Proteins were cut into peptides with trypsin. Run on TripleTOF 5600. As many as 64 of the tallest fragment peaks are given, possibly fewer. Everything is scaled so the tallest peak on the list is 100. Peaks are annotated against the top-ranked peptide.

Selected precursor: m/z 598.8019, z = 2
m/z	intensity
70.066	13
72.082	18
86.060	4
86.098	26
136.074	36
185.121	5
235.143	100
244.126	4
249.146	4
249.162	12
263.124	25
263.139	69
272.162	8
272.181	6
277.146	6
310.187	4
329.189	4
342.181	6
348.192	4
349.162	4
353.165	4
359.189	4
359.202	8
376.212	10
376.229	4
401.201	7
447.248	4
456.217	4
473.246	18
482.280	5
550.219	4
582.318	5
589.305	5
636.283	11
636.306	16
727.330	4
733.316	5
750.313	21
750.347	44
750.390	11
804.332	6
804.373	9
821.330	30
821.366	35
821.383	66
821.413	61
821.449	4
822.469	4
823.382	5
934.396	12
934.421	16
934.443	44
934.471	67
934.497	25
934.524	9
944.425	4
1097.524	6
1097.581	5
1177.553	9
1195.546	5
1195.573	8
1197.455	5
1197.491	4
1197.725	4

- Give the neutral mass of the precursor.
  Subtract 1.00728 from the m/z and multiply the result by 2: 1195.589 Da.

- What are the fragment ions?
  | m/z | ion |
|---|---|
| 70.066 | Imm-P |
| 72.082 | Imm-V |
| 86.098 | Imm-L/I |
| 136.074 | Imm-Y |
| 235.143 | a2 |
| 263.139 | b2 |
| 342.181 | y3-NH3 |
| 348.192 | int. YIA |
| 359.202 | y3 |
| 376.229 | b3 |
| 447.248 | b4 |
| 456.217 | y4-NH3 |
| 473.246 | y4 |
| 636.306 | y5 |
| 733.316 | y6-NH3 |
| 750.347 | y6 |
| 804.373 | y7-NH3 |
| 821.383 | y7 |
| 934.471 | y8 |
| 1097.524 | y9 |

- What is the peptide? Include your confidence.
  1. VYIANYNSPR, 0.99

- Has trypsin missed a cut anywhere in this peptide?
  It has none.